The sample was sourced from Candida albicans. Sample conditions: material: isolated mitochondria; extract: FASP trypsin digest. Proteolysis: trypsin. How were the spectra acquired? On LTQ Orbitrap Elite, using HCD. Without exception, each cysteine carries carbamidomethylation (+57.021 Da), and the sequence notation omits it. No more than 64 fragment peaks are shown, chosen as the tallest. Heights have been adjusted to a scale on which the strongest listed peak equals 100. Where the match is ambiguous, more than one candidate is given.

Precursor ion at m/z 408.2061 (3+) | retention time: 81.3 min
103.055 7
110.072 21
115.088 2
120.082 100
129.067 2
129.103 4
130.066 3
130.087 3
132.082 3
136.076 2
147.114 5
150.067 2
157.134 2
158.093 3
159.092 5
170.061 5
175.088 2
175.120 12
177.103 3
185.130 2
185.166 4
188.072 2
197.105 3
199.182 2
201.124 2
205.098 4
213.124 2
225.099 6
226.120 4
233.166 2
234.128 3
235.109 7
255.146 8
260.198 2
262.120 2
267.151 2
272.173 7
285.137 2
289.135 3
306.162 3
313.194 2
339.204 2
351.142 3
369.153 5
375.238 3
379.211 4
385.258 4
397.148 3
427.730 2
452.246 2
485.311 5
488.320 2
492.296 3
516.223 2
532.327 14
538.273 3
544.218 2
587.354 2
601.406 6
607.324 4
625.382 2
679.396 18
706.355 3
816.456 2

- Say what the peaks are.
  110.072 imm(H) | 120.082 imm(F) | 158.093 y1-NH3 | 175.120 y1 | 177.103 a2 | 197.105 int(SH-CO) | 205.098 b2 | 225.099 int(SH) | 255.146 y2-NH3 | 272.173 y2 | 285.137 int(HF) | 385.258 y3 | 397.148 int(GDSH) | 452.246 y7²⁺ | 516.223 a5 | 532.327 y4 | 538.273 y9²⁺ | 544.218 b5 | 679.396 y5 | 816.456 y6

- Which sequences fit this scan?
  FGDSHFFLPR
ID confidence: confident, 99%

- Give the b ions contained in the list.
  b2 and b5.

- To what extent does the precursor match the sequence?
  A theoretical m/z of 408.2050 puts the error at +2.8 ppm.

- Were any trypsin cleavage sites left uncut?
  No, none.

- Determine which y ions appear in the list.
  y1, y2, y3, y4, y5, y6, y7 and y9.